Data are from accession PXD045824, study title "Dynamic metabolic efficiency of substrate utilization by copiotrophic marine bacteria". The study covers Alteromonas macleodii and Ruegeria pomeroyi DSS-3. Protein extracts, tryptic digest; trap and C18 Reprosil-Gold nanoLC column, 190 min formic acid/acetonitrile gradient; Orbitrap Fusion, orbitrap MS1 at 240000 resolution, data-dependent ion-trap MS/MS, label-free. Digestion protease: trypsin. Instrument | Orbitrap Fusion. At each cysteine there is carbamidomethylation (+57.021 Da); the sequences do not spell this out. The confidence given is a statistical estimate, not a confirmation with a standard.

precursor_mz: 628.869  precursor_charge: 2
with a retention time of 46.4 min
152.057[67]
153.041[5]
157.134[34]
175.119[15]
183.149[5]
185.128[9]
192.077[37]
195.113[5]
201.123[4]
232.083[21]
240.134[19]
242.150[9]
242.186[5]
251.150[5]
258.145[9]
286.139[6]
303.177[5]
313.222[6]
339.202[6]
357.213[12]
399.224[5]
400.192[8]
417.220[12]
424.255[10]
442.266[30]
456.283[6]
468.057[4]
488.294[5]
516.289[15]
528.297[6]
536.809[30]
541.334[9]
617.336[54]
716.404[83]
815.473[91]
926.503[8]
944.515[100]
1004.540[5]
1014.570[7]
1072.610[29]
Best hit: AIKEVVTVNGAR (confident, 99%)
Bonds covered: 9 of 11 | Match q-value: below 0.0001 | From protein: Phosphomannomutase/phosphoglucomutase (algC, Q5LUV6) | Protein positions: 430-441 | Neutral mass: 1255.723 Da
Matched peaks: 157.134 [a2+]; 175.119 [y1+]; 185.128 [b2+]; 201.123 [internal VT]; 240.134 [internal KE-H2O]; 242.186 [internal IK]; 258.145 [internal KE]; 303.177 [y3+]; 313.222 [b3+]; 339.202 [internal KEV-H2O]; 357.213 [internal KEV]; 400.192 [y4-NH3+]; 417.220 [y4+]; 424.255 [b4-H2O+]; 442.266 [b4+]; 456.283 [internal KEVV]; 516.289 [y5+]; 528.297 [y10-NH3++]; 536.809 [y10++]; 541.334 [b5+]; 617.336 [y6+]; 716.404 [y7+]; 815.473 [y8+]; 926.503 [y9-H2O+]; 944.515 [y9+]; 1072.610 [y10+]